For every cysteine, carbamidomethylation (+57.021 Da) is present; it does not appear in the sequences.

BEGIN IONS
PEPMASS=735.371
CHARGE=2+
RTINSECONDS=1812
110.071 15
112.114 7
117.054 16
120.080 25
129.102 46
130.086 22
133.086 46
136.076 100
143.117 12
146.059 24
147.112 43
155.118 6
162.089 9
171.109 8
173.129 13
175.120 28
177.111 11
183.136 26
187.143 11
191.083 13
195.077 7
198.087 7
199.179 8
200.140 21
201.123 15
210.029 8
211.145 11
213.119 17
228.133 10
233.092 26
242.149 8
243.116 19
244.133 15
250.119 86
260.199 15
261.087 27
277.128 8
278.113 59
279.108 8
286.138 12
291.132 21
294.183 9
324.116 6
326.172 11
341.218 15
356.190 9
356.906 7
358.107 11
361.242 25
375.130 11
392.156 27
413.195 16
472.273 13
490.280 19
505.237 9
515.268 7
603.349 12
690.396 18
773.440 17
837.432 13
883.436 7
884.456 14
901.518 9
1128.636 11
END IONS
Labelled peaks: 147.112 is y1, 260.199 is y2, 361.242 is y3, 490.280 is y4, 690.396 is y6, 837.432 is y7, 278.113 is b2, 392.156 is b3, 505.237 is b4, 129.102 is y1-H2O, 130.086 is y1-NH3, 472.273 is y4-H2O, 773.440 is y7-CH4SO, 261.087 is b2-NH3, 375.130 is b3-NH3, 250.119 is a2, 173.129 is int(SL-CO), 201.123 is int(SL), 228.133 is int(NL), 242.149 is int(LQ), 356.190 is int(NLQ), 136.076 is imm Y
Match: NYNLQM(+15.99)SLETLK, 99%
Modifications: oxidation on M6
Elemental formula: C63H104N16O22S
Calculated monoisotopic mass: 1468.7232 Da
Intensity explained: 51%
Backbone bonds with an ion: 9 of 11
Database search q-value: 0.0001
Protein: Ryanodine receptor 2 (Ryr2, E9Q401)
Residues: 930-941
Precursor neutral mass: 1468.727 Da
Order not shown by the fragments: N1-Y2, S7-L8

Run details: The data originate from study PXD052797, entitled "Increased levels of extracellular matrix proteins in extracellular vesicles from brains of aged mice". Derived from Mus musculus. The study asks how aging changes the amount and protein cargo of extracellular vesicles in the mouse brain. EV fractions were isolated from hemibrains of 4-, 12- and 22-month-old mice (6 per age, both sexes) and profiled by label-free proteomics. The sample: strain: C57BL/6J; material: brain extracellular vesicles. The enzyme used for digestion was trypsin. MS instrument: Q Exactive HF.